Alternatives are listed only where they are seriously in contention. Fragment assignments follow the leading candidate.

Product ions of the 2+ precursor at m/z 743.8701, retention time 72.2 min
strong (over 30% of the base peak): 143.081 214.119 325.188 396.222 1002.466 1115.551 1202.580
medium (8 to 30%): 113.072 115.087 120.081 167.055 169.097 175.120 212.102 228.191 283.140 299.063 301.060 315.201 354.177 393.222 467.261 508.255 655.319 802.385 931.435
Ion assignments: 175.12 (y1) | 393.22 (y3) | 508.26 (y4) | 655.32 (y5) | 802.39 (y6) | 931.44 (y7) | 1002.47 (y8) | 1115.55 (y9) | 1202.58 (y10) | 143.08 (b2) | 214.12 (b3) | 354.18 (b5-H2O) | 467.26 (b6-H2O) | 115.09 (a2) | 120.08 (immonium F)
What it could be: {"AAAASLAEFFDFAR": "99%"}
PTMs: none | Molecular formula: C69H99N17O20 | Precursor error: +0.3 ppm | Share of listed intensity explained: 72% | Bond coverage: 11 of 13 | From protein: NAD-specific glutamate dehydrogenase GdhZ (gdhZ, A0A0H3C571) | Protein positions: 54-67 | Taxon: Caulobacter vibrioides | Observed mass: 1485.726 Da | Residues whose order the peaks leave open: F12-A13

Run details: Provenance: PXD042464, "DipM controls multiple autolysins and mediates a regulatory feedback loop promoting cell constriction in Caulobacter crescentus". The sample derives from Caulobacter vibrioides. Experimental condition: strain: NA1000 derivative; material: cells; extract: anti-FLAG co-immunoprecipitation after formaldehyde crosslinking. Proteolysis was carried out with trypsin. Instrument: Q Exactive Plus (fragmentation by HCD).